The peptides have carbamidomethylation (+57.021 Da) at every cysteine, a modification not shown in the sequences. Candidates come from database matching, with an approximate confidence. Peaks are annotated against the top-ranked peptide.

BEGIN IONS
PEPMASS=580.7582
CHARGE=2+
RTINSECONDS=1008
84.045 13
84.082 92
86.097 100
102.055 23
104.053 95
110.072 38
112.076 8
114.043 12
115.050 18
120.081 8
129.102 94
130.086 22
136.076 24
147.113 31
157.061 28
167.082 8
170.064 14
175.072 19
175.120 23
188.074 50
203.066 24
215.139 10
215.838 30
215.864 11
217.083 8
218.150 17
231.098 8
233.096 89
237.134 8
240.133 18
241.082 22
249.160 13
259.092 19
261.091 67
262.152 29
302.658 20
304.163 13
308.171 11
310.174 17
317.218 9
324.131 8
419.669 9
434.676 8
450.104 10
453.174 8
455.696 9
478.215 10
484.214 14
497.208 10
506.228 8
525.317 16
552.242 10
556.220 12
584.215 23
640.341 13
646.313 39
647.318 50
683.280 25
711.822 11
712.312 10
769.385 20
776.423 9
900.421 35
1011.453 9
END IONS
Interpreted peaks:
147.113 → y1 +K
218.150 → y2 +A
317.218 → y3 +V
525.317 → y5 +AH
640.341 → y6 +D
769.385 → y7 +E
900.421 → y8 +M
261.091 → b2 +ME
129.102 → y1-H2O
130.086 → y1-NH3
1011.453 → y9-H2O
506.228 → y9-H2O^2+
233.096 → a2
308.171 → internal AHV
324.131 → internal DAH
453.174 → internal EDAH
84.045 → imm(E-H2O)
84.082 → imm(K-NH3)
102.055 → imm(E)
104.053 → imm(M)
110.072 → imm(H)
Peptide call: MEMEDAHVAK, high, 99%
Elemental formula: C47H77N13O17S2 | Monoisotopic mass: 1159.5002 Da | Precursor error: +1.4 ppm | Matched intensity: 47% | From protein: Protein phosphatase 1b (EmuJ_001088700, A0A068YIP0) | Taxon: Echinococcus multilocularis

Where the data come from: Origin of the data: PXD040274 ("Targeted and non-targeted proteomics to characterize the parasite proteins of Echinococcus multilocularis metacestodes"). Sample source (organism): Echinococcus multilocularis. The proteins had been digested by trypsin. For these spectra the fragmentation method was HCD.